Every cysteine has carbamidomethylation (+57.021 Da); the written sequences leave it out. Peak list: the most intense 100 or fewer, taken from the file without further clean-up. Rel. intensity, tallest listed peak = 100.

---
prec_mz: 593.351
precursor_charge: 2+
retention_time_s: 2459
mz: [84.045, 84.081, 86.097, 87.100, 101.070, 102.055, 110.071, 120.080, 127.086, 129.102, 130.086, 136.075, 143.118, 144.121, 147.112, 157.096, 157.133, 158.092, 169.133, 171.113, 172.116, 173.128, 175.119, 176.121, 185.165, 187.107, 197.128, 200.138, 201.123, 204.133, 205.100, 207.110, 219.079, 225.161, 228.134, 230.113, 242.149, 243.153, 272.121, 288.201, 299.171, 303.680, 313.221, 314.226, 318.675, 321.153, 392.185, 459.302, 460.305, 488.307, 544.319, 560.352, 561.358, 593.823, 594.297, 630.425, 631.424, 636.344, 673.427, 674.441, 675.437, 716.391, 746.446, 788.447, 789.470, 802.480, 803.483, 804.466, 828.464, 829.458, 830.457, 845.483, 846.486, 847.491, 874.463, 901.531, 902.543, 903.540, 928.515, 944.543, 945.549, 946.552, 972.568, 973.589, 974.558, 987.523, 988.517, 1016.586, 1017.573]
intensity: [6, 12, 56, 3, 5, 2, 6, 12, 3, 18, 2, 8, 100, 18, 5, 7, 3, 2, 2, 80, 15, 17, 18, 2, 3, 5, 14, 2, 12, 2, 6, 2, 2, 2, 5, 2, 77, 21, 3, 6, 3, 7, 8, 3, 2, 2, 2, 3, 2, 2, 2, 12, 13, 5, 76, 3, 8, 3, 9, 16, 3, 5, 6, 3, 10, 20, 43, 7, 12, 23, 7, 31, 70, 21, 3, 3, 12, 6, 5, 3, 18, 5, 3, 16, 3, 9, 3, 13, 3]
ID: GIAVGDLTK[Carbamyl]LR [probable]
Modified residues: carbamylation on K9; Calculated mass: 1184.6877 Da; Matched intensity: 45%; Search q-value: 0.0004
Peak annotations: 143.118 (a2); 171.113 (b2); 242.149 (b3); 86.097 (imm. L/I); 845.483 (y7); 243.153 (b3 M+1); 175.119 (y1); 129.102 (int. VG-CO); 144.121 (a2 M+1); 172.116 (b2 M+1); 560.352 (y4); 828.464 (y7-NH3); 673.427 (y5); 157.096 (int. VG); 288.201 (y2); 228.134 (int. AVG); 788.447 (y6); 87.100 (imm. L/I M+1); 272.121 (int. VGD); 944.543 (y8); 459.302 (y3); 158.092 (y1-NH3); 176.121 (y1 M+1)

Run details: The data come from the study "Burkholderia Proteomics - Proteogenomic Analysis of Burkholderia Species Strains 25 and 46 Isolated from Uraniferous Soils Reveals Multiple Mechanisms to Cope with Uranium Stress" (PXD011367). Species: Burkholderia sp. H5.7(2011). Sample conditions: strain: SRS-46; genome: SAMN08567954; material: cells; treatment: uranyl nitrate; dose: 1000 µM uranium; time: 1 day; medium: 4 M medium with 0.04% yeast extract. Proteins were digested with trypsin. Mass spectrometer: Q Exactive.